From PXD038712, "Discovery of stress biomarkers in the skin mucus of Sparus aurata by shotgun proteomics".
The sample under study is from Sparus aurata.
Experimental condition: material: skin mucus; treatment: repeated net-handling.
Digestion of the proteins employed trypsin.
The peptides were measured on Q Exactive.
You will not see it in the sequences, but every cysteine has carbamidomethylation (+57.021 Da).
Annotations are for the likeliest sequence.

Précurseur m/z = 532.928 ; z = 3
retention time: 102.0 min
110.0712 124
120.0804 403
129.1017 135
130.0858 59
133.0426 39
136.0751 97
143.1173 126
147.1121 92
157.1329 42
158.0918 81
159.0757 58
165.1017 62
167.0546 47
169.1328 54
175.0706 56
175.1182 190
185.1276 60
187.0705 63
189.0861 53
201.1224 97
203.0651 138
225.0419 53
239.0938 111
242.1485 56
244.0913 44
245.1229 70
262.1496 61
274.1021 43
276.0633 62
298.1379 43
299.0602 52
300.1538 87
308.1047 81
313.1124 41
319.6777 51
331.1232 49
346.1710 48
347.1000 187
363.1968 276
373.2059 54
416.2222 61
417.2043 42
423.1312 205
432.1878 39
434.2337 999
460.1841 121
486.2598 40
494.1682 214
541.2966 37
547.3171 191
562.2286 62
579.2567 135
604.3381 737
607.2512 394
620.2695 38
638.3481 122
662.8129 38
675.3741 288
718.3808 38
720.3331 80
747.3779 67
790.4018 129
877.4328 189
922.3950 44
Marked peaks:
| m/z | ion |
|---|---|
| 120.0804 | F immonium |
| 133.0426 | C(cam) immonium |
| 157.1329 | int. AL-CO |
| 158.0918 | y1-NH3 |
| 159.0757 | int. DA-CO |
| 175.0706 | int. SD-CO |
| 175.1182 | y1 |
| 185.1276 | int. AL |
| 187.0705 | int. DA |
| 189.0861 | int. TS |
| 201.1224 | int. IS |
| 203.0651 | int. SD |
| 242.1485 | int. AGI |
| 244.0913 | int. DAG |
| 245.1229 | y2-NH3 |
| 262.1496 | y2 |
| 274.1021 | int. SDA |
| 276.0633 | int. CD |
| 300.1538 | int. DAL |
| 308.1047 | b2 |
| 331.1232 | int. SDAG |
| 346.1710 | y3-NH3 |
| 347.1000 | int. CDA |
| 363.1968 | y3 |
| 373.2059 | int. IATS |
| 416.2222 | y4-H2O |
| 417.2043 | y4-NH3 |
| 423.1312 | b3 |
| 434.2337 | y4 |
| 460.1841 | int. CDAL |
| 494.1682 | b4 |
| 547.3171 | y5 |
| 579.2567 | a5 |
| 604.3381 | y6 |
| 607.2512 | b5 |
| 675.3741 | y7 |
| 720.3331 | b6 |
| 790.4018 | y8 |
| 877.4328 | y9 |
| 922.3950 | b8 |
First choice: FCDALISDAGIATSR
Match probability: 99%
Modifications: only the fixed ones | Formula: C67H109N19O24S | Explained intensity: 79% | Bonds covered: 13 of 14 | Protein: PYD and CARD domain containing (LOC115567534, A0A671Y652)